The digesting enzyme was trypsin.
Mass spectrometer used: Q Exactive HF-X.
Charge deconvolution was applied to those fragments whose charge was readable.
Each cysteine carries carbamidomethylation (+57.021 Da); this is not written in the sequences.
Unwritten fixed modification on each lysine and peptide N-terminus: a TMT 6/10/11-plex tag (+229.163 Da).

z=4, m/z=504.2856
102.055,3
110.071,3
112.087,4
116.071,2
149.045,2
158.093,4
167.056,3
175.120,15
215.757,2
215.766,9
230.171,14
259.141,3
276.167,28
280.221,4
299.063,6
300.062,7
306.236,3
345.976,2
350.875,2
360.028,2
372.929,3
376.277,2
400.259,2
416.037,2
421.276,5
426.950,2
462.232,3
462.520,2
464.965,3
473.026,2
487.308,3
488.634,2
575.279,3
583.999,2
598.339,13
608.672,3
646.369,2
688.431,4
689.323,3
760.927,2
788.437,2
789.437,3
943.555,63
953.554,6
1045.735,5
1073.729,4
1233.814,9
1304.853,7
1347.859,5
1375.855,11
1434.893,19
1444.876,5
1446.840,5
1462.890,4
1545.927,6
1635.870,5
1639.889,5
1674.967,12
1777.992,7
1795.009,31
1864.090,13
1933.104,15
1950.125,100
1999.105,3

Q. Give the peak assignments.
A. {"102.055": "imm E", "112.087": "imm R-NH3", "158.093": "y_1-NH3", "175.120": "y_1", "230.171": "whole tag", "259.141": "y_2-NH3", "276.167": "y_2", "421.276": "b_5³⁺", "575.279": "y_5-CH4SO", "688.431": "b_6²⁺", "689.323": "y_6-CH4SO", "1045.735": "a_3", "1073.729": "b_3", "1347.859": "a_6", "1375.855": "b_6", "1434.893": "a_7", "1444.876": "b_7-H2O", "1462.890": "b_7", "1545.927": "b_8-CH4SO", "1674.967": "b_9-CH4SO"}

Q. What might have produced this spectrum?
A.
1. KKESTNSM(+15.99)ETR 99%

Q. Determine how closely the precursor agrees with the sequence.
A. The deviation from the calculated m/z of 504.2856 is 0.0 ppm.

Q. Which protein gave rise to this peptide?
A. Prefoldin subunit 3 (VBP1, P61758), residues 94 to 104.

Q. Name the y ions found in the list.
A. y1 and y2.